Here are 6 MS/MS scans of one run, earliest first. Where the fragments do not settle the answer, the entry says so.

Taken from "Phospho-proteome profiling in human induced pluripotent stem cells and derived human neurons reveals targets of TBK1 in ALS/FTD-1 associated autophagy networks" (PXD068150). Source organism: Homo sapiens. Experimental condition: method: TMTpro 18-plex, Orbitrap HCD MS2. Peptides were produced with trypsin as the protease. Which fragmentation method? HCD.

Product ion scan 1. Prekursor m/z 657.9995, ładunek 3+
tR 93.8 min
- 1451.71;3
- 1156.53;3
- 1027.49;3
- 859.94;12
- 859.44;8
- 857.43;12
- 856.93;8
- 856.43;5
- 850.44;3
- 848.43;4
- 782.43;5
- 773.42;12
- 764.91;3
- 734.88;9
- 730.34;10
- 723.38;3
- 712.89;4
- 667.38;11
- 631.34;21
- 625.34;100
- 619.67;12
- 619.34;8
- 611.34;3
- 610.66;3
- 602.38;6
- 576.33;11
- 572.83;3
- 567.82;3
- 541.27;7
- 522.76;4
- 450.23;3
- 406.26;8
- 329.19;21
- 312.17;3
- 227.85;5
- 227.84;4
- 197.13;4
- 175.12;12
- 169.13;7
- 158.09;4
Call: (tmtpro)-TPVVESARPNS(ph)TSSR (85%); anything else (15%)
Annotation: 625.34: parent-H3PO4+++; 175.12: y1; 730.34: y7-H3PO4; 734.88: y14-H3PO4++; 406.26: b1; 169.13: PV-CO internal; 602.38: b3; 522.76: y10-H3PO4++; 158.09: y1-NH3; 197.13: PV internal; 712.89: b11-H3PO4++; 572.83: b8++; 450.23: y4; 850.44: b14-H3PO4++

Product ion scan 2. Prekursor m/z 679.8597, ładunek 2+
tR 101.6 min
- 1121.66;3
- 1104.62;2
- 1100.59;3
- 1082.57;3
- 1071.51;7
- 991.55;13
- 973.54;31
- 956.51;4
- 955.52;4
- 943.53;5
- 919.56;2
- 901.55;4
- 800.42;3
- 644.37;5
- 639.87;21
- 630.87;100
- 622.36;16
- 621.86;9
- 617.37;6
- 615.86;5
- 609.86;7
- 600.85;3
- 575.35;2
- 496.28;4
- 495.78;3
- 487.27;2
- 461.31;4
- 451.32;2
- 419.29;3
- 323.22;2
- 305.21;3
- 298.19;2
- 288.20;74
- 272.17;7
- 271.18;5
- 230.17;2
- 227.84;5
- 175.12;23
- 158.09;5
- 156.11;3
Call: (tmtpro)-RSS(ph)ALGDLR (60%); (tmtpro)-RS(ph)SALGDLR (35%)
Annotation under the best match: 630.87: parent-H3PO4++; 288.20: y2; 973.54: b7-H3PO4; 175.12: y1; 1071.51: b7; 617.37: b3-H3PO4; 271.18: y2-NH3; 644.37: y6; 158.09: y1-NH3; 461.31: b1; 800.42: y8-H3PO4; 305.21: intact tag; 487.27: b7-H3PO4++

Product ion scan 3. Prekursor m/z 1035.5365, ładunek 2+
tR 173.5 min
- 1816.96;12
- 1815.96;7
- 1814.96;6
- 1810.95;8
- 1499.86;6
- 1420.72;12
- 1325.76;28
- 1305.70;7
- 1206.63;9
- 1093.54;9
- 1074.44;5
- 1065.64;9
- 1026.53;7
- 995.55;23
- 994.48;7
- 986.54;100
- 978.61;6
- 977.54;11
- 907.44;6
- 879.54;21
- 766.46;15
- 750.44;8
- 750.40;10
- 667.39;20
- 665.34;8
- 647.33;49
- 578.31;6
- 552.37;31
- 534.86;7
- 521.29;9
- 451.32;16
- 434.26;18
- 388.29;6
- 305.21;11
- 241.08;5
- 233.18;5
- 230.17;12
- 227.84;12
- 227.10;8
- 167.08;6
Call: (tmtpro)-ESGS(ph)PYSVLVDTK(tmtpro) (99%)
Annotation: 986.54: parent-H3PO4++; 647.33: b4-H3PO4; 552.37: y2; 1325.76: y9; 879.54: y5; 667.39: y3; 434.26: b1; 451.32: y1; 766.46: y4; 1420.72: b11-H3PO4; 305.21: intact tag; 1206.63: b9-H3PO4; 1093.54: b8-H3PO4; 1065.64: y7; 521.29: b2; 1026.53: parent-H2O++; 1305.70: b10-H3PO4; 994.48: b7-H3PO4; 978.61: y6; 578.31: b3; 907.44: b6-H3PO4; 1074.44: b7-H2O

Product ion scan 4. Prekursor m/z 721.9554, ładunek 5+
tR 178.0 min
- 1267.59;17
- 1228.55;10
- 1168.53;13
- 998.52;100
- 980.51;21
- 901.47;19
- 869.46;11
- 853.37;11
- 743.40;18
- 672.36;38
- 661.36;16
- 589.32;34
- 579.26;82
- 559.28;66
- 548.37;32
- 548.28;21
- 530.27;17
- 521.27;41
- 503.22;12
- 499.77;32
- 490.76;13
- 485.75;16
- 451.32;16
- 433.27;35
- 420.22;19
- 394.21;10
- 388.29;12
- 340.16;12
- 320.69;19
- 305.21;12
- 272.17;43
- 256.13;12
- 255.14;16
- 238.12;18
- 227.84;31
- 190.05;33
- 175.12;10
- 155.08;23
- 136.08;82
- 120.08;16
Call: (tmtpro)-QSS(ph)PSTNAALPGPPAQLM(ox)DSSAVPGTALGTEPR (65%); (tmtpro)-QS(ph)SPSTNAALPGPPAQLM(ox)DSSAVPGTALGTEPR (20%); anything else (15%)
Annotation under the best match: 998.52: y10; 559.28: y5; 272.17: y2; 672.36: y6; 433.27: b1; 589.32: b3-H3PO4; 499.77: y10++; 155.08: PG internal; 548.28: PGPPAQ internal; 980.51: y10-H2O; 420.22: PGPPA internal; 901.47: y9; 743.40: y7; 238.12: PGT-H2O internal; 255.14: y2-NH3; 490.76: y10-H2O++; 256.13: PGT internal; 305.21: intact tag; 853.37: b5-H2O; 1228.55: b9; 175.12: y1; 394.21: PPAQ internal

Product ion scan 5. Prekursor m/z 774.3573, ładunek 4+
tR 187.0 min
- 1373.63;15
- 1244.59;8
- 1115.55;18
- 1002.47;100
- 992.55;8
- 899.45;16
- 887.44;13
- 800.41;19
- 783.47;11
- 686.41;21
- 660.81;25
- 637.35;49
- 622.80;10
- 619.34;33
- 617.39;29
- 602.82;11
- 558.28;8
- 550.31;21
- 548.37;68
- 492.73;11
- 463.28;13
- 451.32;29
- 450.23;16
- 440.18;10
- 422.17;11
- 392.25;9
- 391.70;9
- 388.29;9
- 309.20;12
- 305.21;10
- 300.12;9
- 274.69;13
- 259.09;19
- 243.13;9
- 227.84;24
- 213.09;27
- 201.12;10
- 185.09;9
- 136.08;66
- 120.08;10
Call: (tmtpro)-SASSYSDIEEIAT(ph)PDSSAPSS(ph)PK(tmtpro) (50%); (tmtpro)-SASSYSDIEEIATPDSS(ph)APSS(ph)PK(tmtpro) (25%); (tmtpro)-SASSYSDIEEIATPDS(ph)SAPSS(ph)PK(tmtpro) (25%)
Annotation under the best match: 1002.47: b7; 548.37: y2; 136.08: immonium Y; 637.35: b4; 619.34: b4-H2O; 451.32: y1; 617.39: y3-H3PO4; 213.09: PD internal; 550.31: b3; 259.09: EE internal; 800.41: b5; 1115.55: b8; 450.23: y5++; 899.45: y5; 1373.63: b10; 463.28: b2; 274.69: y2++; 887.44: b6; 309.20: y3-H3PO4++; 305.21: intact tag; 185.09: PS internal; 300.12: PDS internal; 243.13: IE internal; 392.25: b1; 1244.59: b9

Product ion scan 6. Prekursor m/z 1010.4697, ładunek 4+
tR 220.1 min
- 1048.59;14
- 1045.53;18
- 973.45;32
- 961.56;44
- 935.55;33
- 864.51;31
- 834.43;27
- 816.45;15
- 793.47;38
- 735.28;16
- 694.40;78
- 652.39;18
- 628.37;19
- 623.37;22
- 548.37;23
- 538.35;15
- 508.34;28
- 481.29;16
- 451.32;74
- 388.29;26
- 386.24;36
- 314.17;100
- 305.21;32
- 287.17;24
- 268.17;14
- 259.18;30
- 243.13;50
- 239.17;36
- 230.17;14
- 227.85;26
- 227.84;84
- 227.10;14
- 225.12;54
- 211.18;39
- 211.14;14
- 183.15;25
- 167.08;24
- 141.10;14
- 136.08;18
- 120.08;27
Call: (ac)-SIAIPLGVTTS(ph)DTSYSDM(ox)AAGSDPESVEASPAVNEK(tmtpro) (10%); (ac)-SIAIPLGVT(ph)TSDTSYSDM(ox)AAGSDPESVEASPAVNEK(tmtpro) (10%); (ac)-SIAIPLGVTTSDTS(ph)YSDM(ox)AAGSDPESVEASPAVNEK(tmtpro) (10%); (ac)-SIAIPLGVTTSDTSYS(ph)DM(ox)AAGSDPESVEASPAVNEK(tmtpro) (5%); anything else (65%)
Annotation under the best match: 314.17: b3; 451.32: y1; 225.12: b2-H2O; 243.13: b2; 961.56: y6; 305.21: intact tag; 864.51: y5; 183.15: IP-CO internal; 136.08: immonium Y; 481.29: y6++; 227.10: PE internal; 1048.59: y7; 211.14: IP internal; 268.17: PLG internal